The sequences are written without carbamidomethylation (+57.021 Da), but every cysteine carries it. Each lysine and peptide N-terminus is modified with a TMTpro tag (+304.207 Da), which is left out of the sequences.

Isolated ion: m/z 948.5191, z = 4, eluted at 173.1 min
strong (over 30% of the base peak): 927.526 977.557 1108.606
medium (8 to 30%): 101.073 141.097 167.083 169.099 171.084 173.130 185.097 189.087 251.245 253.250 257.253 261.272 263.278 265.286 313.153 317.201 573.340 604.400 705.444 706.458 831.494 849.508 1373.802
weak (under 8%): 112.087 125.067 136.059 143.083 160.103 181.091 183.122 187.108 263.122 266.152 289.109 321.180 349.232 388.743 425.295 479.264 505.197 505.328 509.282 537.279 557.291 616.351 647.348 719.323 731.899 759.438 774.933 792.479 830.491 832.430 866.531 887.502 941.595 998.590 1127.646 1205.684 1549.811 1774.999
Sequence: SLVTSGQMPSVASILSTSVQSELGSIPASVISTPR - 90%
PTMs: only the fixed ones
Monoisotopic mass: 3790.0359 Da
Bonds covered: 12 of 34
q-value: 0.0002
From protein: Amine oxidase (LOC100760815, A0A9J7GLQ8)
Location: 152-186
Taxon: Cricetulus griseus
Order taken from the database: S1-L2, P9-S13, I14-G24, S25-I26, P27-A28, S29-V30, I31-R35
Marked peaks:
R-NH3 immonium: 112.09
PA internal: 169.10
SV internal: 187.11
TS internal: 189.09
b(2): 505.33
y(5): 573.34
b(3): 604.40
b(4): 705.44
y(7): 759.44
b(5): 792.48
b(6)-H2O: 831.49
b(6): 849.51
y(9): 927.53
b(7): 977.56
b(8): 1108.61
y(11): 1127.65
b(13): 1549.81

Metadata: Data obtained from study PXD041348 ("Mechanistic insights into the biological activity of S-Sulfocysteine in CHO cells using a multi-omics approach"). organism=Cricetulus griseus. Sample details: run type: fraction series; strain: CHO-K1 GS; material: cells; extract: tryptic peptides, high pH reversed-phase fraction; fraction: fraction 4. Proteins were proteolysed with trypsin. Acquisition instrument: timsTOF Pro.